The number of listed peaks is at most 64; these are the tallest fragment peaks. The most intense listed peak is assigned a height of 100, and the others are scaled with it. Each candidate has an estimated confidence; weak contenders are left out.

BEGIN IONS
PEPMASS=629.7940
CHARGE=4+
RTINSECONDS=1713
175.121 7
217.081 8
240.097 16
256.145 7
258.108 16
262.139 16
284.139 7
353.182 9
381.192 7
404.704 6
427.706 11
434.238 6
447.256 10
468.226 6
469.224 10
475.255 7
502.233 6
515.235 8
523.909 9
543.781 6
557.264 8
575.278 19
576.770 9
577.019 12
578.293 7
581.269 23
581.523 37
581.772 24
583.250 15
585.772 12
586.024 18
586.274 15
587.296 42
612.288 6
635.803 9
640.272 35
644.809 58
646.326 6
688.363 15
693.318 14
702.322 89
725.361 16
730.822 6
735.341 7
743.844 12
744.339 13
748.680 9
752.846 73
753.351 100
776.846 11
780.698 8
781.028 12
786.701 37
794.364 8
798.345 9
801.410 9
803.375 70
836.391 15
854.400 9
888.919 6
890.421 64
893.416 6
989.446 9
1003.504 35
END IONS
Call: GTPPWSDGLTTDDSERPQEGKDK
Confidence in the match: very high
Chemical formula: C105H162N30O42
Calculated mass: 2515.1463 Da
Backbone bonds with an ion: 13 of 22
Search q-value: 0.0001
Organism: Mus musculus
Order taken from the database: G1-T2, S6-G8, E15-R16, P17-E19, G20-K21, D22-K23
Fragment assignments: int. TD 217.081 | int. QE-H2O 240.097 | int. PW-CO 256.145 | int. QE 258.108 | y2 262.139 | int. PW 284.139 | b4 353.182 | int. PPW 381.192 | y4 447.256 | int. PPWS 468.226 | y13+++ 502.233 | y9++ 543.781 | y10-H2O++ 578.293 | int. PPWSD 583.250 | y10++ 587.296 | y11-H2O++ 635.803 | int. PPWSDG 640.272 | y11++ 644.809 | y12-H2O++ 693.318 | y12++ 702.322 | y13-H2O++ 743.844 | y13-NH3++ 744.339 | y13++ 752.846 | y13++ iso1 753.351 | y21+++ 786.701 | y14-H2O++ 794.364 | b8 798.345 | y7 801.410 | y14++ 803.375 | b9-H2O 893.416 | y18++ 989.446

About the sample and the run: Sampled organism(s): Mus musculus. Proximity labelling study identifying proteins near mitofusin 2: biotinylated proteins from mouse B16F10 melanoma cells stably expressing TurboID-MFN2 were enriched on streptavidin beads and analysed by proteomics. Sample details: strain: B16F10; material: cells; genotype: stable expression of TurboID-MFN2; extract: streptavidin pull-down of biotinylated proteins. Digested with trypsin. Acquired on Q Exactive with HCD.